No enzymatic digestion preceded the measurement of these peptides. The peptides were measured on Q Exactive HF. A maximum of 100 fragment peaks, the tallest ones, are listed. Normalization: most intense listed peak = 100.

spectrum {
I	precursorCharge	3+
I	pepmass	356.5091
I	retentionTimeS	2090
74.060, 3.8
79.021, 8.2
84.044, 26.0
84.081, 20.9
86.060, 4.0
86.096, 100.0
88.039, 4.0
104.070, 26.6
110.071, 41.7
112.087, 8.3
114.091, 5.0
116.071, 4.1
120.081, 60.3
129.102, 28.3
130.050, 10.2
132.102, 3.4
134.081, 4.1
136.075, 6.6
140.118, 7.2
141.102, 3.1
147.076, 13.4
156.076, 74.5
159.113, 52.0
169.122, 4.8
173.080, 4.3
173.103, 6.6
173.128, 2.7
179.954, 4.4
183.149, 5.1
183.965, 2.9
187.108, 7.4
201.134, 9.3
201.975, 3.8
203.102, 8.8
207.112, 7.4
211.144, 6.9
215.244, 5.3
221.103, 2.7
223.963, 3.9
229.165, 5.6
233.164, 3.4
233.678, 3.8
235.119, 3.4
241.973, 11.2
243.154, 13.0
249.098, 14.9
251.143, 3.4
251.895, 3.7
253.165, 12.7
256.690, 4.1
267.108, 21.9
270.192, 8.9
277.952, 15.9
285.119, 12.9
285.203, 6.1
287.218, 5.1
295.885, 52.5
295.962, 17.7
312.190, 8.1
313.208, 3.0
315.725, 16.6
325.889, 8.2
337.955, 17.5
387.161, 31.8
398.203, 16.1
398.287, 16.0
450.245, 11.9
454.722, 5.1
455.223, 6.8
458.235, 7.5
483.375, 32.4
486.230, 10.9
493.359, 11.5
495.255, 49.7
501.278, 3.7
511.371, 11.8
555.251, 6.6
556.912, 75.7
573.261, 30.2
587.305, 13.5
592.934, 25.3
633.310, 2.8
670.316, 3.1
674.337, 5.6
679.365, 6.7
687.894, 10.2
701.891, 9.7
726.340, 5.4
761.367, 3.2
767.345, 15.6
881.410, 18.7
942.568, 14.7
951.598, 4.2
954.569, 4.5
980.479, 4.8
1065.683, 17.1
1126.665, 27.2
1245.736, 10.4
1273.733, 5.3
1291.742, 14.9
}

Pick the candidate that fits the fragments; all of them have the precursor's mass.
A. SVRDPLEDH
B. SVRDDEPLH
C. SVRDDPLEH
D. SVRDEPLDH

C fits best. b and y ion matches: 5 for A, 7 for B, 10 for C and 5 for D.

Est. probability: 0.99
Ion assignments:
- 84.044: imm. E-H2O
- 86.096: imm. L/I
- 88.039: imm. D
- 110.071: imm. H
- 112.087: imm. R-NH3
- 156.076: y1
- 159.113: a2
- 187.108: b2
- 267.108: y2-H2O
- 285.119: y2
- 387.161: int(RDD)
- 398.203: y3
- 458.235: b4
- 486.230: int(VRDD)
- 495.255: y4
- 555.251: b5-H2O
- 573.261: b5
- 670.316: b6
- 881.410: y7
- 980.479: y8
Probably mixed in: LRKLFSSHRFQ, charge 4, m/z 355.46; its peaks: y1 147.076, b2 270.192, b3 398.287, y3 450.245, b4 511.371, y4 587.305, y5 674.337, y6 761.367